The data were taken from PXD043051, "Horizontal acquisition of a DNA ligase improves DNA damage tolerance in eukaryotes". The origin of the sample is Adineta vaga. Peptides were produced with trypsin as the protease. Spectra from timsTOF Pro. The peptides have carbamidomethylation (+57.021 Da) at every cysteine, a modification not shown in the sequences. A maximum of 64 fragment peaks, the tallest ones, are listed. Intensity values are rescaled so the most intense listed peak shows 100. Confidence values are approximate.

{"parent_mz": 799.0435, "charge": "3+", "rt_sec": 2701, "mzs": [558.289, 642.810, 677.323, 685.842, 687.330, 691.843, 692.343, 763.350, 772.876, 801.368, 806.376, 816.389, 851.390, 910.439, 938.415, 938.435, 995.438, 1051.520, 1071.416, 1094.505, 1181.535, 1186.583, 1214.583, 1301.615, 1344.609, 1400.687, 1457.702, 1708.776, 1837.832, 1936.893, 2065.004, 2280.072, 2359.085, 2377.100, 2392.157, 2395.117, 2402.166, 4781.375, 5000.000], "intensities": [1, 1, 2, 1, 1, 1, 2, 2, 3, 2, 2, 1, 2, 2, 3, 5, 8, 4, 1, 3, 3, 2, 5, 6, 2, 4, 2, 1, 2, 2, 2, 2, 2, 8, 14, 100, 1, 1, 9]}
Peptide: DSQKVENHIYSVGSSSMQGWR
Match confidence: 0.50
Could also be: DSQKVENHLYSVGSSSMQGWR (0.50)
Mass alone cannot separate the I and L versions.
Observed mass: 2394.109 Da
Ion assignments for the first candidate: 677.32 (y5), 851.39 (y7), 938.42 (y8), 995.44 (y9), 1094.51 (y10), 1181.54 (y11), 1344.61 (y12), 1708.78 (y15), 1837.83 (y16), 1936.89 (y17), 2065.00 (y18), 2280.07 (y20), 558.29 (b5), 687.33 (b6), 801.37 (b7), 938.44 (b8), 1051.52 (b9), 1214.58 (b10), 1301.62 (b11), 1400.69 (b12), 1457.70 (b13), 772.88 (b14++), 816.39 (b15++), 691.84 (b12-H2O++), 692.34 (b12-NH3++), 910.44 (a8), 1186.58 (a10), 2395.12 (parent)